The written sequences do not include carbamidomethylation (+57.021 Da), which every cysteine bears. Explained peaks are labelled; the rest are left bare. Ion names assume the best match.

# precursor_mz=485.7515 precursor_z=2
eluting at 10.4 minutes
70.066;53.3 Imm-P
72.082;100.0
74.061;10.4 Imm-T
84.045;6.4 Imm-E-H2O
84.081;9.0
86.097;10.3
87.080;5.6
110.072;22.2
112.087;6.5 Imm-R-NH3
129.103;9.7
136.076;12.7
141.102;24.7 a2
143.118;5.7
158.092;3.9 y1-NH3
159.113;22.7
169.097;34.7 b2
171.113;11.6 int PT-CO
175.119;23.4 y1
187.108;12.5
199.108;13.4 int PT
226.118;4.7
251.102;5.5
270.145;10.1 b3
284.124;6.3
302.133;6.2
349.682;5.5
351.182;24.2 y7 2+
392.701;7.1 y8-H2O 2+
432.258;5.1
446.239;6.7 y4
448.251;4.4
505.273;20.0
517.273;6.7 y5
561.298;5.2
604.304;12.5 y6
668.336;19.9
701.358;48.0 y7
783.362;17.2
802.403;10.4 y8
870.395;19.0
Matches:
#1 APTPSAAAER (99%)
PTMs: none
Molecular formula: C40H67N13O15
Monoisotopic mass: 969.4880 Da
Mass error: +0.5 ppm
Intensity explained: 49%
Bond coverage: 6 of 9
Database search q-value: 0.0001
Protein: Exodeoxyribonuclease 7 large subunit (xseA, Q1D3G0)
Protein positions: 249-258
Species: Myxococcus xanthus
Probable co-eluting peptide: VSDYGTATR (2+), giving b2 187.108, b3 302.133, y4 448.251, y5 505.273, y6 668.336, y7 783.362, y8 870.395

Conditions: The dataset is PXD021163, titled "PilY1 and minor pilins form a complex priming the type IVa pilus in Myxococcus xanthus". The sample was obtained from Myxococcus xanthus DK 1622. Conditions of this sample: strain: DK1622 derivative. Digestion of the proteins employed trypsin. Run on Q Exactive.